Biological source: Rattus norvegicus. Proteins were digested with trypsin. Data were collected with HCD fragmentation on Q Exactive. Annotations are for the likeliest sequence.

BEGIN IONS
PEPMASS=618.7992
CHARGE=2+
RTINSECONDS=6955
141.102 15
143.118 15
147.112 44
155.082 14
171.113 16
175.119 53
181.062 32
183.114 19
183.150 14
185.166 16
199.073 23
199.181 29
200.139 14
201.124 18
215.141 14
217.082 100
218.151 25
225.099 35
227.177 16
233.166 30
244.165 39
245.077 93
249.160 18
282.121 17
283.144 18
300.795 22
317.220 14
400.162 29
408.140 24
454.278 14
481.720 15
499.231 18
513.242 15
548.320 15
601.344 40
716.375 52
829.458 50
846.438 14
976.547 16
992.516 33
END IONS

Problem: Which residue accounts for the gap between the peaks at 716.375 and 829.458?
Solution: Here the gap is 113.083, a match for leucine or isoleucine (L/I) with its residue mass of 113.084.

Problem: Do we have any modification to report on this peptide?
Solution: Negative.

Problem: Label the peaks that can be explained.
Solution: 147.11 (y1), 218.15 (y2), 317.22 (y3), 454.28 (y4), 601.34 (y5), 716.38 (y6), 829.46 (y7), 992.52 (y8), 245.08 (b2), 408.14 (b3), 200.14 (y2-H2O), 201.12 (y2-NH3), 217.08 (a2), 143.12 (internal-VA-CO), 171.11 (internal-VA), 400.16 (internal-DFH), 499.23 (internal-DFHV)

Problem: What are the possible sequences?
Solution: DEYLDFHVAK 99%

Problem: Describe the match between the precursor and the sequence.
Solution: +1.3 ppm, based on a calculated m/z of 618.7984.

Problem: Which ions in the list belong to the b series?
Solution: b2 and b3.

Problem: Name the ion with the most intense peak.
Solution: Ion a2 is the peak at m/z 217.082: the first 2 residues (DE), charge 1+, minus CO.

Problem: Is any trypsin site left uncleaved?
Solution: No missed cleavages.